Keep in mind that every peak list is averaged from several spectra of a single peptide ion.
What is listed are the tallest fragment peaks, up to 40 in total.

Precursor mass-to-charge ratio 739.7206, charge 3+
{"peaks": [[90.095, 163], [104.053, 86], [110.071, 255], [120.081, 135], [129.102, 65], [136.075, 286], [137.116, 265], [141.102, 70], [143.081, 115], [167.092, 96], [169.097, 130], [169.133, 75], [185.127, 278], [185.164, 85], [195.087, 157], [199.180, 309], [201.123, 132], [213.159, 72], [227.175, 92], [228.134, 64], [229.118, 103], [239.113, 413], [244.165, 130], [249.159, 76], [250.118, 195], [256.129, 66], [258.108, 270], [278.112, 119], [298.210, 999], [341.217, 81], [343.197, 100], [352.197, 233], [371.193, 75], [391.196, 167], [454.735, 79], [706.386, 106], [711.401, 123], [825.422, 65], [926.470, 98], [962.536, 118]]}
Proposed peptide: THLVSPAMAAAAAVTGHFADIR[Label:13C(6)15N(4)] [highly likely, 90%]
Mods: a heavy SILAC label on R22; Elemental formula: C91[13C]6H155N25[15N]4O28S; Calculated mass: 2216.1400 Da; Share of listed intensity explained: 59%; Organism: Escherichia coli; Order taken from the database: T1-H2, V4-A7, M8-A9, A10-V14, G16-D20
Annotation:
| m/z | ion |
|---|---|
| 104.053 | immonium M |
| 110.071 | immonium H |
| 120.081 | immonium F |
| 141.102 | int. PA-CO |
| 143.081 | int. AA |
| 167.092 | int. GH-CO |
| 169.097 | int. PA |
| 185.127 | y1 |
| 185.164 | int. LV-CO |
| 195.087 | int. GH |
| 201.123 | int. VT |
| 213.159 | int. LV |
| 229.118 | int. DI |
| 239.113 | b2 |
| 256.129 | int. SPA |
| 298.210 | y2 |
| 343.197 | int. AAVT |
| 352.197 | b3 |
| 454.735 | b9++ |
| 706.386 | b7 |
| 825.422 | y7 |
| 926.470 | y8 |

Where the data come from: This sample is of Escherichia coli origin. Precursor fragmentation: HCD.